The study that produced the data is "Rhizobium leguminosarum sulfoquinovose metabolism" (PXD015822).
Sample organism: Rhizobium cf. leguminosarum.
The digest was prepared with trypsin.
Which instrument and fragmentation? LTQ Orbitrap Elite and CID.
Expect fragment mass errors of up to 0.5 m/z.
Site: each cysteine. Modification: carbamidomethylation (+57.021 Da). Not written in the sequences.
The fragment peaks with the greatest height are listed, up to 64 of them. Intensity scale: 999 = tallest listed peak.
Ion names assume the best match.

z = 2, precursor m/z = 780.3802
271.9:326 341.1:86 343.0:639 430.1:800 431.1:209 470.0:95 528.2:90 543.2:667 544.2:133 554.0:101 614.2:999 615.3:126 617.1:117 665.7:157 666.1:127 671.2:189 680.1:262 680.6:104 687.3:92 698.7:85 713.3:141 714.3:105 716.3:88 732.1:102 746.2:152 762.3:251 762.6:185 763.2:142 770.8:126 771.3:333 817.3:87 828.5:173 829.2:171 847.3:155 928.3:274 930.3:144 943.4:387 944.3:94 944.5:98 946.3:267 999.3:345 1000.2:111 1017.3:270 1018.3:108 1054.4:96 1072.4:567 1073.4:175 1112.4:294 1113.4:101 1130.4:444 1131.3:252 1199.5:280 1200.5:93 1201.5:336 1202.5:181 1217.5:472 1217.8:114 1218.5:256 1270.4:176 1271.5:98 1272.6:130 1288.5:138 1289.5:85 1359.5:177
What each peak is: 271.9 -> y2, 343.0 -> y3, 430.1 -> y4, 543.2 -> y5, 614.2 -> y6, 713.3 -> y7, 828.5 -> y8, 943.4 -> y9, 1072.4 -> y10, 1201.5 -> y11, 1272.6 -> y12, 1359.5 -> y13, 617.1 -> b6, 732.1 -> b7, 847.3 -> b8, 946.3 -> b9, 1017.3 -> b10, 1130.4 -> b11, 1217.5 -> b12, 1288.5 -> b13, 1054.4 -> y10-H2O, 341.1 -> b4-H2O, 470.0 -> b5-H2O, 829.2 -> b8-H2O, 928.3 -> b9-H2O, 999.3 -> b10-H2O, 1112.4 -> b11-H2O, 1199.5 -> b12-H2O, 1270.4 -> b13-H2O, 771.3 -> precursor-H2O++, 431.1 -> y4 iso1, 544.2 -> y5 iso1, 615.3 -> y6 iso1, 944.3 -> y9 iso1, 1000.2 -> b10-H2O iso1, 1018.3 -> b10 iso1, 1073.4 -> y10 iso1, 1113.4 -> b11-H2O iso1, 1131.3 -> b11 iso1, 1200.5 -> b12-H2O iso1, 1202.5 -> y11 iso1, 1271.5 -> b13-H2O iso1, 1289.5 -> b13 iso1
Call: SLSAEEDDVALSAPR
How sure: confident
Molecular formula: C64H106N18O27; Monoisotopic mass: 1558.7475 Da; Precursor mass error: -1.0 ppm; Bond coverage: 12 of 14; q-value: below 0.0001; Measured neutral mass: 1558.746 Da; Residues the ladder does not order: S1-L2, P14-R15